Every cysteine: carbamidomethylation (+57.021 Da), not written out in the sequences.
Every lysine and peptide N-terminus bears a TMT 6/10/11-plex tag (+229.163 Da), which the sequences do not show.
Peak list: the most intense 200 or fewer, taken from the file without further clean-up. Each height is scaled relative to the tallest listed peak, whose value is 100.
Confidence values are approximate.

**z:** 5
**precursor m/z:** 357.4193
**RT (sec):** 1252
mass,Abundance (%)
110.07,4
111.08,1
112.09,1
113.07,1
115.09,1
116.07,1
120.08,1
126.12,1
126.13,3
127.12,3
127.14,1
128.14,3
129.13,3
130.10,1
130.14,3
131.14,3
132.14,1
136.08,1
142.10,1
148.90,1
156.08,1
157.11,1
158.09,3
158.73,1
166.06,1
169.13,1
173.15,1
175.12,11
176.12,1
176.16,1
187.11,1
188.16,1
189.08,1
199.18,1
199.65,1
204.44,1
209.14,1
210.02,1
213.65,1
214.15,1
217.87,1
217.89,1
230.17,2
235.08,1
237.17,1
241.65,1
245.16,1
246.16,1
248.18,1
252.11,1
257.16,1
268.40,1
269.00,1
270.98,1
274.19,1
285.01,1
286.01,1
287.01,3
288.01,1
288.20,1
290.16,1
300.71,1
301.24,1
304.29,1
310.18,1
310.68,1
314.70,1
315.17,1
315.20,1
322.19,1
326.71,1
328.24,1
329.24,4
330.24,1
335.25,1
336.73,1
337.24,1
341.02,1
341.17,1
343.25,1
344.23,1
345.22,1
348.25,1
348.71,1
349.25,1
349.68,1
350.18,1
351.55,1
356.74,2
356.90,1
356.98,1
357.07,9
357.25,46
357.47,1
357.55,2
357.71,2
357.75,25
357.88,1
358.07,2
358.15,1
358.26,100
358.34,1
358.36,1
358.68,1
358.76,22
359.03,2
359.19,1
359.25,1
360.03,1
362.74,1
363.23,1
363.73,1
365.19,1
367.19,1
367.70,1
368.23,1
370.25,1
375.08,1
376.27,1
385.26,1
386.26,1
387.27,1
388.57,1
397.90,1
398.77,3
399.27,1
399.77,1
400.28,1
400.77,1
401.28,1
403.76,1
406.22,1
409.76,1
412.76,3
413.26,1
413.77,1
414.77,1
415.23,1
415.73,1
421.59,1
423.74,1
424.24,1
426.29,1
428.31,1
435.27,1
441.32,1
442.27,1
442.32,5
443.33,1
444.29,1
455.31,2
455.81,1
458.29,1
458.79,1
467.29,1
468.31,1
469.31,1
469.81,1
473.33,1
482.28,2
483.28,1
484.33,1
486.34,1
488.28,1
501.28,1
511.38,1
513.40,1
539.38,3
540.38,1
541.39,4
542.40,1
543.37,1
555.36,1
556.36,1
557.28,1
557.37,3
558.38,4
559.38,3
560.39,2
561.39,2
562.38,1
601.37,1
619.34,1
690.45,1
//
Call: LERPVILNHHVAR
Assignment confidence: 0.99
Calculated monoisotopic mass: 1782.0580 Da
Precursor mass error: +1.2 ppm
Explained intensity: 17%
Source protein: Hepatocyte growth factor-like protein (Mst1, F7FMS0)
Residues: 602-614
Order not shown by the fragments: E2-R3
Explained peaks: 110.07 [imm. H]; 111.08 [imm. H+i]; 112.09 [imm. R-NH3]; 126.12 [reporter]; 126.13 [reporter]; 127.12 [reporter]; 127.14 [reporter]; 128.14 [reporter]; 129.13 [reporter]; 130.14 [reporter]; 131.14 [reporter]; 132.14 [reporter+i]; 157.11 [y1-H2O]; 158.09 [y1-NH3]; 175.12 [y1]; 176.12 [y1+i]; 230.17 [cleaved tag]; 241.65 [y4^2]; 246.16 [y2]; 310.18 [y5^2]; 310.68 [y5^2+i]; 314.70 [b3^2]; 315.20 [b3^2+i]; 343.25 [b1]; 345.22 [y3]; 363.23 [b4^2]; 363.73 [b4^2+i]; 367.19 [y6^2]; 367.70 [y6^2+i]; 403.76 [b5-H2O^2]; 412.76 [b5^2]; 413.26 [b5^2+i]; 413.77 [b5^2+2i]; 415.23 [y7-NH3^2]; 415.73 [y7-NH3^2+i]; 423.74 [y7^2]; 424.24 [y7^2+i]; 469.31 [b6^2]; 469.81 [b6^2+i]; 482.28 [y4]; 483.28 [y4+i]; 619.34 [y5]

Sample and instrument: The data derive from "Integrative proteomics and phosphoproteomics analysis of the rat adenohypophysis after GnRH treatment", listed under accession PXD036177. Sample source (organism): Rattus norvegicus. The enzyme used for digestion was trypsin. The instrument in this experiment was Q Exactive HF; ions were fragmented by HCD.